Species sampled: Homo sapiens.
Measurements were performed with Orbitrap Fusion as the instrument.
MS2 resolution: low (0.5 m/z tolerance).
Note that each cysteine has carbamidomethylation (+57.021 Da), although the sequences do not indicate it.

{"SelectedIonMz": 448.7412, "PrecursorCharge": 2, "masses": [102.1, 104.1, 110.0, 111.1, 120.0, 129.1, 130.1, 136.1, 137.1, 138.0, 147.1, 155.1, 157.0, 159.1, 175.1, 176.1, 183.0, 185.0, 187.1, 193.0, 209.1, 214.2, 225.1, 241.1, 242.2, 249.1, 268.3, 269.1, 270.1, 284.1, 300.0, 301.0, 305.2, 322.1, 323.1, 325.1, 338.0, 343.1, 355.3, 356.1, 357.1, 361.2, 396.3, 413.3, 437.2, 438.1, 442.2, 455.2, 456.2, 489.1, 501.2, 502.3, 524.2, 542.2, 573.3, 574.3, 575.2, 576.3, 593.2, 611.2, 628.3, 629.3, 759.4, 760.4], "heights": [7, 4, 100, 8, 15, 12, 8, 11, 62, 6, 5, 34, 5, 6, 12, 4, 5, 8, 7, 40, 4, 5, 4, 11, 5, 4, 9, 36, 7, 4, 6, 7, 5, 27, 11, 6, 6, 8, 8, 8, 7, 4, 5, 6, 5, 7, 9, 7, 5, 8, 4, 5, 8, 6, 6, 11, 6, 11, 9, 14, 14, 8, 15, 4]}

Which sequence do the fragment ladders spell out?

The precursor ion at m/z 448.7412 carries charge 2+, so its neutral mass is 895.468 Da.

The y ions, taken from the C-terminus, build up from water plus a proton (19.018):
y ion 155.1: +136.1 = a gap, not read here
y ion 268.3: +113.2 = L/I
y ion 355.3: +87.0 = S
y ion 442.2: +86.9 = S
y ion 628.3: +186.1 = a gap that may be W, or A + D, or E + G, or S + V (this step gives no order)
y ion 759.4: +131.1 = M
Whole peptide (MH+) minus the last y ion: 137.1 = H

Starting from a proton (1.007), the b series reads from the N-terminus:
b2 269.1: +268.1 = a gap that may be H + M (this step gives no order)
b3 356.1: +87.0 = S
b4 455.2: +99.1 = V
b5 542.2: +87.0 = S
b6 629.3: +87.1 = S
From the last b ion to the whole peptide (MH+, less water): 249.2 = a gap, not read here

The steps fix HMSVSSL(136.1 Da), where a mass stands for residues that they leave open. Mass does not tell L from I, so L stands for either.

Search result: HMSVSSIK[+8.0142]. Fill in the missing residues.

K[+8.0142] weighs 136.109, for the gap of 136.1.
The whole peptide comes to 895.468 Da, against 895.468 measured.

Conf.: 99%
Fragment matches: 104.1: Imm-M; 137.1: y1-H2O; 155.1: y1; 241.1: a2; 268.3: y2; 269.1: b2; 338.0: b3-H2O; 355.3: y3; 356.1: b3; 437.2: b4-H2O; 442.2: y4; 455.2: b4; 524.2: b5-H2O; 542.2: b5; 611.2: b6-H2O; 628.3: y6; 629.3: b6; 759.4: y7; 760.4: y7 isotope